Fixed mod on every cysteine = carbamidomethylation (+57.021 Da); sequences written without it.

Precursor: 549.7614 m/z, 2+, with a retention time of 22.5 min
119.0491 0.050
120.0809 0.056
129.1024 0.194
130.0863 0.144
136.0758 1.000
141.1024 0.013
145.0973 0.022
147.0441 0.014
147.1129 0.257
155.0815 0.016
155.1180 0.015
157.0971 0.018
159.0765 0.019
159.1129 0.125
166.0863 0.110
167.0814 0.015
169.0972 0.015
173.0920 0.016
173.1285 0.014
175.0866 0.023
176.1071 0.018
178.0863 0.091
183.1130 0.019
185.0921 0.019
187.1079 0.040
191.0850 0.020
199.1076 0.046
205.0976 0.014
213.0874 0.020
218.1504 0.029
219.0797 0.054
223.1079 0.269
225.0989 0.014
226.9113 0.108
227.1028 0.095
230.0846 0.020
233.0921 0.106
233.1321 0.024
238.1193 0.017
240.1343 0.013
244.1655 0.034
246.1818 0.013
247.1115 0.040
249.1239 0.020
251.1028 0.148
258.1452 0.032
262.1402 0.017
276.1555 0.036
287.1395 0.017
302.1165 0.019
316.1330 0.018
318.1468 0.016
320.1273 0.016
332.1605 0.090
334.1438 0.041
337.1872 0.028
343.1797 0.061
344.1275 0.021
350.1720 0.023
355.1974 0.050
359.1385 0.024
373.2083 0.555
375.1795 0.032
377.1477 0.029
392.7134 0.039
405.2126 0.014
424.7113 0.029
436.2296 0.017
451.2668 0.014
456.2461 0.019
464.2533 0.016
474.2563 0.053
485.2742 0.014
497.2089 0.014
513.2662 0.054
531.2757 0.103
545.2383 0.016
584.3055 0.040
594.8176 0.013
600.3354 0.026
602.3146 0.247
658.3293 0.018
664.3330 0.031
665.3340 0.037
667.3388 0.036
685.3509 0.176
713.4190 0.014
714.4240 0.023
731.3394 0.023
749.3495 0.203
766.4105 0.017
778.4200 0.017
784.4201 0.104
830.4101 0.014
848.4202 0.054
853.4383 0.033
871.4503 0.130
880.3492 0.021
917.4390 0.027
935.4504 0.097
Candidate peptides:
- YSVM[Oxidation]AGTPEK | 99%
Modified residues: oxidation on M4
Molecular formula: C47H75N11O17S
Cleavages seen: 9 of 9
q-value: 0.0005
Annotated peaks: 147.11 (y1), 276.16 (y2), 373.21 (y3), 474.26 (y4), 531.28 (y5), 602.31 (y6), 749.35 (y7), 375.18 (y7 2+), 848.42 (y8), 424.71 (y8 2+), 935.45 (y9), 251.10 (b2), 350.17 (b3), 497.21 (b4), 129.10 (y1-H2O), 130.09 (y1-NH3), 258.15 (y2-H2O), 355.20 (y3-H2O), 456.25 (y4-H2O), 513.27 (y5-H2O), 584.31 (y6-H2O), 685.35 (y7-CH4SO), 731.34 (y7-H2O), 343.18 (y7-CH4SO 2+), 784.42 (y8-CH4SO), 830.41 (y8-H2O), 392.71 (y8-CH4SO 2+), 871.45 (y9-CH4SO), 917.44 (y9-H2O), 233.09 (b2-H2O), 332.16 (b3-H2O), 223.11 (a2), 159.08 (GT internal), 159.11 (SV-CO internal), 169.10 (SV-H2O internal), 187.11 (SV internal), 191.09 (M[Oxidation]A-CO internal), 199.11 (TP internal), 219.08 (M[Oxidation]A internal), 227.10 (PE internal), 247.11 (VM[Oxidation] internal), 316.13 (SVM[Oxidation]-H2O internal), 318.15 (VM[Oxidation]A internal), 334.14 (SVM[Oxidation] internal), 377.15 (M[Oxidation]AGT internal), 136.08 (Imm-Y)

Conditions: Enzymatic digestion was performed using trypsin. Acquisition: HCD on Orbitrap Exploris 480.